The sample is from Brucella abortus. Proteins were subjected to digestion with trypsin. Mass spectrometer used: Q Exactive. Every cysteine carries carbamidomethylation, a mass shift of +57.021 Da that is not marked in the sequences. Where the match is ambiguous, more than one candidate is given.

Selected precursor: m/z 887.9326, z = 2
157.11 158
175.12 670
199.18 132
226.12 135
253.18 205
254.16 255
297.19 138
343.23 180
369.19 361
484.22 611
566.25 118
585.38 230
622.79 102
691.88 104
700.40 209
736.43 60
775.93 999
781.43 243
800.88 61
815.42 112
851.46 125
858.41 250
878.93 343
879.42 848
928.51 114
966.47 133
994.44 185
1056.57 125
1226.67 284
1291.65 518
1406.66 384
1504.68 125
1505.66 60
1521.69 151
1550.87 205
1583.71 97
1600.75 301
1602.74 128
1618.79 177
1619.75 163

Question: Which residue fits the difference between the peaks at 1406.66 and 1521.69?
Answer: The gap comes to 115.03. The residue that fits is aspartate (D), residue mass 115.03.

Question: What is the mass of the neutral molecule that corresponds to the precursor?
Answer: (m/z − 1.00728) × 2 = 1773.851 Da.

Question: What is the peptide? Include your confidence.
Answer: RPDDFYAEHLLQDR
Probability correct: 0.99

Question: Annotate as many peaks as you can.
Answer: y1 (175.12), y6 (781.43), y10 (1291.65), y11 (1406.66), y12 (1521.69), b2 (254.16), b3 (369.19), b4 (484.22), b8 (994.44), b9++ (566.25), b10++ (622.79), b13 (1600.75), b13++ (800.88), y1-H2O (157.11), y12-NH3 (1504.68), b13-NH3 (1583.71), prec-H2O++ (878.93), prec-NH3++ (879.42)